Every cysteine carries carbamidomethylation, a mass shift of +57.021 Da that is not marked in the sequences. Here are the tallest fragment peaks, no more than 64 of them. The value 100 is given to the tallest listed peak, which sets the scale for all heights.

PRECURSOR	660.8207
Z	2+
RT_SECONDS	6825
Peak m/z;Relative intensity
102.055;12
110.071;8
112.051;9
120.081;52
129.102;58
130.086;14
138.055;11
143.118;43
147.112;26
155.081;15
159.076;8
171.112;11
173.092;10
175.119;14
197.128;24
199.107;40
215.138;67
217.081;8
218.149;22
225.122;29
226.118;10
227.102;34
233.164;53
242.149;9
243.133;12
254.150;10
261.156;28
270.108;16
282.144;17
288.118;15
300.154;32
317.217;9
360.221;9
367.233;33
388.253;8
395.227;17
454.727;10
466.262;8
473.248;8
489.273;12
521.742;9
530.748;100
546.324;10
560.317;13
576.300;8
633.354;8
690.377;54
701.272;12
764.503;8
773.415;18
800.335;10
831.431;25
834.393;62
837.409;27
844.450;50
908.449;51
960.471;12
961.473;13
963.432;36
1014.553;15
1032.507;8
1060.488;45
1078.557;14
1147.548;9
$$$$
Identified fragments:
147.112 y(1)
360.221 y(3)
489.273 y(4)
576.300 y(5)
834.393 y(8)
963.432 y(9)
530.748 y(10)++
261.156 b(2)
1060.488 b(10)
129.102 y(1)-H2O
130.086 y(1)-NH3
521.742 y(10)-H2O++
233.164 a(2)
102.055 immonium E
120.081 immonium F
Top hit: LFPEGSNSEVNK (0.90)
Mods: none
Molecular formula: C57H89N15O21
Calculated mass: 1319.6357 Da
Cleavages seen: 8 of 11
Neutral mass: 1319.627 Da
Order taken from the database: L1-F2, G5-N7

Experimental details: Taxonomy: Danio rerio. Cleavage enzyme: trypsin. Recorded on Q Exactive.